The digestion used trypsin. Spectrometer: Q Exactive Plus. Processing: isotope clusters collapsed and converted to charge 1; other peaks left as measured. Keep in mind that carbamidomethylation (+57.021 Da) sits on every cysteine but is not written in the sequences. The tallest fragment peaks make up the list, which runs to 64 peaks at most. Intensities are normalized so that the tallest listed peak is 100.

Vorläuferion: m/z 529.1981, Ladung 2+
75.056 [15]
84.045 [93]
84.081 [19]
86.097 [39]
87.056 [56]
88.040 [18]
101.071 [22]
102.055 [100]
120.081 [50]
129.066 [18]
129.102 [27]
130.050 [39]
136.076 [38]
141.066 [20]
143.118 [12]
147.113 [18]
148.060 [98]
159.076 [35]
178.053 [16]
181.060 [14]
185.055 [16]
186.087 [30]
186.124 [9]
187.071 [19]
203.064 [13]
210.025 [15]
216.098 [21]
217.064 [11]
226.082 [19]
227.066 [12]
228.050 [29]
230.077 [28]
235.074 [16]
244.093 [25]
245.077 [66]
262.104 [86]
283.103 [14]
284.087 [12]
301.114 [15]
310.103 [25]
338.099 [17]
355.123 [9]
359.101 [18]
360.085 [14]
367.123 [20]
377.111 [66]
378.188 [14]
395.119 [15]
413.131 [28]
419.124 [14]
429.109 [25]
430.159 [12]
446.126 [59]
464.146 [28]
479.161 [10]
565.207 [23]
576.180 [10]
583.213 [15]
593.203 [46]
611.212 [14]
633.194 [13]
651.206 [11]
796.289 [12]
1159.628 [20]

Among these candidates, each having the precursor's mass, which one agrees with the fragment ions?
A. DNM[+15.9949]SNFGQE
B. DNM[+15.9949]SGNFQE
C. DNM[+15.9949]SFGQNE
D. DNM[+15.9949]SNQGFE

Candidate C, DNM[+15.9949]SFGQNE.

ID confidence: 99%
Marked peaks: y1 +E at 148.060; y2 +N at 262.104; b2 +DN at 230.077; b3 +M[+15.9949] at 377.111; b4 +S at 464.146; b5 +F at 611.212; b7 +GQ at 796.289; y1-H2O at 130.050; y2-H2O at 244.093; y2-NH3 at 245.077; y4-NH3 at 430.159; b3-H2O at 359.101; b3-NH3 at 360.085; b4-H2O at 446.126; b5-H2O at 593.203; b6-NH3 at 651.206; a1 at 88.040; a5 at 583.213; Imm-E-H2O at 84.045; Imm-N at 87.056; Imm-Q at 101.071; Imm-E at 102.055; Imm-F at 120.081